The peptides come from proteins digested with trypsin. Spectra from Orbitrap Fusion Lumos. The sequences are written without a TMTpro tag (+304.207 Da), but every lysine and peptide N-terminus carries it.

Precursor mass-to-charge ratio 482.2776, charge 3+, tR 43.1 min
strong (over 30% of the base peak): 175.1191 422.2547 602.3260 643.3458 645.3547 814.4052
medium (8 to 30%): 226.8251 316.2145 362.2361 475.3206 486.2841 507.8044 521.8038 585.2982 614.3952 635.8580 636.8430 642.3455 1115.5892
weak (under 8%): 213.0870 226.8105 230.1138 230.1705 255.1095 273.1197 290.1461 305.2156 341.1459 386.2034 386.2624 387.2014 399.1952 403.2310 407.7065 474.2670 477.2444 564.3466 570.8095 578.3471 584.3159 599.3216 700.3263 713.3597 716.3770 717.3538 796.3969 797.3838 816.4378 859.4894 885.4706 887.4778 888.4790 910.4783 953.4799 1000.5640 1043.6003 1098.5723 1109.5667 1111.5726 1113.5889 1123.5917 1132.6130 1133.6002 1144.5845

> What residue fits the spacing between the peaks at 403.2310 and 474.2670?
The match is alanine (A): gap 71.0360, residue mass 71.0371.

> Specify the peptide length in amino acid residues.
Its length is 10 residues.

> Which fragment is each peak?
175.1191 (y1 +R) | 290.1461 (y2 +D) | 403.2310 (y3 +L) | 474.2670 (y4 +A) | 602.3260 (y5 +Q) | 717.3538 (y6 +D) | 814.4052 (y7 +P) | 407.7065 (y7++) | 362.2361 (b1 +G) | 475.3206 (b2 +I) | 316.2145 (b3++ +R) | 422.2547 (b5++ +PD) | 486.2841 (b6++ +Q) | 521.8038 (b7++ +A) | 578.3471 (b8++ +L) | 635.8580 (b9++ +D) | 273.1197 (y2-NH3) | 386.2034 (y3-NH3) | 584.3159 (y5-H2O) | 585.2982 (y5-NH3) | 700.3263 (y6-NH3) | 796.3969 (y7-H2O) | 797.3838 (y7-NH3) | 399.1952 (y7-NH3++) | 953.4799 (y8-NH3) | 477.2444 (y8-NH3++) | 614.3952 (b3-NH3) | 213.0870 (int PD) | 341.1459 (int PDQ) | 305.2156 (cleaved tag)

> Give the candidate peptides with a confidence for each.
GIRPDQALDR [0.99]

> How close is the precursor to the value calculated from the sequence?
The expected m/z is 482.2779, making the error -0.6 ppm.

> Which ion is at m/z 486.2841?
m/z: 486.2841 | Ion: b6++ | Description: the first 6 residues (GIRPDQ), charge 2+

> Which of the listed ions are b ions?
b1, b2, b3, b5, b6, b7, b8 and b9.